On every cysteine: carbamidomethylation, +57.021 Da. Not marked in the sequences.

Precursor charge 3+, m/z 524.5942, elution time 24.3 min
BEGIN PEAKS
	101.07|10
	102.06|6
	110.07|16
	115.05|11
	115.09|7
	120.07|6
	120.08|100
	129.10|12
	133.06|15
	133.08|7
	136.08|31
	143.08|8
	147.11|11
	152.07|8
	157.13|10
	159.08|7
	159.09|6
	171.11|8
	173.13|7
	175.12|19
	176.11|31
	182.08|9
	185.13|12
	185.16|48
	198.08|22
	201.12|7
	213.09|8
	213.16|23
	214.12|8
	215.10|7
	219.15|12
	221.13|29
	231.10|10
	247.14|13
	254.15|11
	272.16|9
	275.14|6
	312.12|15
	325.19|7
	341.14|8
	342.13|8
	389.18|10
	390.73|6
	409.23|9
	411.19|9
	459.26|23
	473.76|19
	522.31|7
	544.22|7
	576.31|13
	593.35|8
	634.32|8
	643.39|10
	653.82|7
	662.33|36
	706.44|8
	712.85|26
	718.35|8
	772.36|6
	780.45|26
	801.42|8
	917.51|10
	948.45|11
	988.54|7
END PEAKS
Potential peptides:
1. FTGDYAHHNLLQR (confident)
Modified residues: none | Calculated mass: 1570.7641 Da | Mass error: -2.1 ppm | Backbone bonds with an ion: 8 of 12 | Taxon: Mycobacterium tuberculosis | Precursor neutral mass: 1570.761 Da | Order not shown by the fragments: G3-D4, N9-Q12
Peak labels:
BEGIN PEAKS
	101.07|10 Imm-Q
	102.06|6 unassigned
	110.07|16 Imm-H
	115.05|11 unassigned
	115.09|7 unassigned
	120.07|6 unassigned
	120.08|100 Imm-F
	129.10|12 unassigned
	133.06|15 unassigned
	133.08|7 unassigned
	136.08|31 Imm-Y
	143.08|8 unassigned
	147.11|11 unassigned
	152.07|8 unassigned
	157.13|10 unassigned
	159.08|7 TG internal
	159.09|6 unassigned
	171.11|8 unassigned
	173.13|7 unassigned
	175.12|19 y1
	176.11|31 unassigned
	182.08|9 unassigned
	185.13|12 unassigned
	185.16|48 unassigned
	198.08|22 unassigned
	201.12|7 unassigned
	213.09|8 unassigned
	213.16|23 unassigned
	214.12|8 unassigned
	215.10|7 unassigned
	219.15|12 unassigned
	221.13|29 a2
	231.10|10 unassigned
	247.14|13 unassigned
	254.15|11 unassigned
	272.16|9 unassigned
	275.14|6 unassigned
	312.12|15 unassigned
	325.19|7 unassigned
	341.14|8 unassigned
	342.13|8 unassigned
	389.18|10 unassigned
	390.73|6 y6++
	409.23|9 unassigned
	411.19|9 unassigned
	459.26|23 y7++
	473.76|19 unassigned
	522.31|7 unassigned
	544.22|7 unassigned
	576.31|13 y9++
	593.35|8 unassigned
	634.32|8 unassigned
	643.39|10 y5
	653.82|7 y11-NH3++
	662.33|36 y11++
	706.44|8 unassigned
	712.85|26 y12++
	718.35|8 unassigned
	772.36|6 unassigned
	780.45|26 y6
	801.42|8 unassigned
	917.51|10 y7
	948.45|11 unassigned
	988.54|7 y8
END PEAKS

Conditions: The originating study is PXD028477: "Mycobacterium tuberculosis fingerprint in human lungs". Organisms in this study: Homo sapiens and Mycobacterium tuberculosis H37Rv. Protein digestion was performed with trypsin. Mass spectrometer: Q Exactive HF-X.